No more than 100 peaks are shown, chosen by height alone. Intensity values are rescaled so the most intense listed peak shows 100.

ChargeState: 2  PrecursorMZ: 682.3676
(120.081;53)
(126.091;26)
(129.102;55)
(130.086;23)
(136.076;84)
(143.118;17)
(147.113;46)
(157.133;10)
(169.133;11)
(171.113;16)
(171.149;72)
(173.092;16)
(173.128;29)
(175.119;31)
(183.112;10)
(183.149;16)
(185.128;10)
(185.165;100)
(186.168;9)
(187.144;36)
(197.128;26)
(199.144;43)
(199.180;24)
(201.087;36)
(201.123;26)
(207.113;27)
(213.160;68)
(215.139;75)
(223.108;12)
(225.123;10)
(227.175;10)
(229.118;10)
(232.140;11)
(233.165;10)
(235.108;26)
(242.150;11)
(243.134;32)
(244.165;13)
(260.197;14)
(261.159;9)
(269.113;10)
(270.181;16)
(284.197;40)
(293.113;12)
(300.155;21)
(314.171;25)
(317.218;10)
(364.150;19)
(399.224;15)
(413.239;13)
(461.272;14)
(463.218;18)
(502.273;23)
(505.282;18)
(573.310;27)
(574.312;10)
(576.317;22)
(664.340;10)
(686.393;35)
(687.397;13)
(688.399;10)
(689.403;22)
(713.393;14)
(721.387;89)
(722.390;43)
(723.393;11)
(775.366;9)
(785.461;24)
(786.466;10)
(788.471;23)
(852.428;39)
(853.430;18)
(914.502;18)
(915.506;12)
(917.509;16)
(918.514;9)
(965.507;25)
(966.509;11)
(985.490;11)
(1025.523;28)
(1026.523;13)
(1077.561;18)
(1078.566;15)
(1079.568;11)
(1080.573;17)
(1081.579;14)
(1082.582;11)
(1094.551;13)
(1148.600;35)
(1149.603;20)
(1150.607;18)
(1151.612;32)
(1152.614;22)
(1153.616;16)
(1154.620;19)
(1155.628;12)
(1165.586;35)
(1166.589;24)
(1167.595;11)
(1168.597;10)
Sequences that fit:
* VVAELMPYSGGLK, probability 99%
Modifications: none
Elemental formula: C62H102N14O18S
Theoretical neutral mass: 1362.7217 Da
Error: -0.8 ppm
Backbone bonds with an ion: 9 of 12
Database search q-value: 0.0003
Precursor neutral mass: 1362.721 Da
Fragment annotation: 129.102 (y1-18), 130.086 (y1-17), 136.076 (immonium Y), 147.113 (y1), 171.149 (a2), 199.144 (b2), 260.197 (y2), 270.181 (b3), 300.155 (internal-VAE), 314.171 (internal-AEL), 317.218 (y3), 399.224 (b4), 413.239 (internal-VAEL), 461.272 (y5), 721.387 (y7), 722.390 (y7 isotope), 723.393 (y7 2nd isotope), 852.428 (y8), 853.430 (y8 isotope), 965.507 (y9), 966.509 (y9 isotope), 1094.551 (y10), 1165.586 (y11), 1166.589 (y11 isotope), 1167.595 (y11 2nd isotope), 1168.597 (y11 3rd isotope)

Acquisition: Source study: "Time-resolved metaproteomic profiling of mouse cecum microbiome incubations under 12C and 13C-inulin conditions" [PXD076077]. Proteins were digested with trypsin. The measurements used Orbitrap Fusion as the mass spectrometer and HCD for fragmentation.